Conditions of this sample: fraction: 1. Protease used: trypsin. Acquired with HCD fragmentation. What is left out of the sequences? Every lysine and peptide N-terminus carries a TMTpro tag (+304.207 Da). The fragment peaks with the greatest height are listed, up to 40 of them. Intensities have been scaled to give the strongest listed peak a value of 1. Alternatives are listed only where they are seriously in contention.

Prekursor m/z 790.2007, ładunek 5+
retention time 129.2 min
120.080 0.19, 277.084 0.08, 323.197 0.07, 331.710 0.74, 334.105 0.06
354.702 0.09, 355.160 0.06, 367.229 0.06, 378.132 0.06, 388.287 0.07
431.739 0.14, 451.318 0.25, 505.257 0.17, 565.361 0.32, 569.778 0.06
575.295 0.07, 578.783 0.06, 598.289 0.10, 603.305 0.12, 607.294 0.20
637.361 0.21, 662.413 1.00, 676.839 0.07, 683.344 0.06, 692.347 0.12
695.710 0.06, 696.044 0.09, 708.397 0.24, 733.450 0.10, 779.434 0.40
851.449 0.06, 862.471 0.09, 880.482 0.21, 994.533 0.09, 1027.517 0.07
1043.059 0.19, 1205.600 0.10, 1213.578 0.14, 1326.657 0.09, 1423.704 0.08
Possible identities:
1) FGQAATM(ox)EGIGAIGGT(ph)PPAFNRPAPGAEFAPNK - good, 90%
Monoisotopic mass: 3945.9734 Da
Matched intensity: 76%
Cleavages seen: 13 of 32
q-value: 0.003
Measured neutral mass: 3945.967 Da
Order not shown by the fragments: F1-Q3, E8-G9, G11-T16, P18-F29
Fragment matches: 120.08 -> immonium F, 277.08 -> int(M(ox)E), 323.20 -> y3-NH3++, 331.71 -> y3++, 334.11 -> int(M(ox)EG), 355.16 -> int(PGAE), 367.23 -> y4++, 378.13 -> int(TM(ox)E), 451.32 -> y1, 565.36 -> y2, 637.36 -> b3, 662.41 -> y3, 695.71 -> y17+++, 696.04 -> y17+++ isotope, 708.40 -> b4, 733.45 -> y4, 779.43 -> b5, 862.47 -> b6-H2O, 880.48 -> b6, 994.53 -> y16++, 1027.52 -> b7, 1043.06 -> y17++, 1213.58 -> b9, 1326.66 -> b10